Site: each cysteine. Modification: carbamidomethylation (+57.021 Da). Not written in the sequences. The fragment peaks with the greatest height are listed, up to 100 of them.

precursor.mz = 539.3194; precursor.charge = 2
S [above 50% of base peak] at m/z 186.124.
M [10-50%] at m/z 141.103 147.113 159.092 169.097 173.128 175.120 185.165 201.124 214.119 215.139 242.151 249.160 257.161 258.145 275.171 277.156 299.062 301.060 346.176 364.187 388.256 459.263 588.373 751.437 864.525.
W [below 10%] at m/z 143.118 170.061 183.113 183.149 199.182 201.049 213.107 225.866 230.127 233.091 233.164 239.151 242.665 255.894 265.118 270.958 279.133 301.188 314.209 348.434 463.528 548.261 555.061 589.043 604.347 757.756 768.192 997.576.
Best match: NVLYSLIQK
Probability correct: 0.99
Molecular formula: C50H84N12O14
Precursor mass error: +1.2 ppm
Explained intensity: 46%
Protein: Eukaryotic translation initiation factor 3 subunit L (MMYC01_207783, A0A175VRR6)
Location: 154-162
Observed mass: 1076.624 Da
Assignments: 186.124 a2, 346.176 int LYS-H2O, 258.145 y2-NH3, 214.119 b2, 364.187 int LYS, 864.525 y7, 388.256 y3, 751.437 y6, 147.113 y1, 588.373 y5, 257.161 y2-H2O, 275.171 y2, 314.209 int SLI

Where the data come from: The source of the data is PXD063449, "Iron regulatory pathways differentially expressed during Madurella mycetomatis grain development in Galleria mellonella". The sample was prepared from Madurella mycetomatis. Conditions of this sample: strain: MM55; material: mycelia; treatment: iron limitation; time: 7 days; medium: iron-deplete yeast nitrogen base with glucose and glutamine, pH 6.5; extract: SDS lysate, FASP tryptic digest. The proteins were cleaved with trypsin. Spectra were recorded on Q Exactive using HCD fragmentation.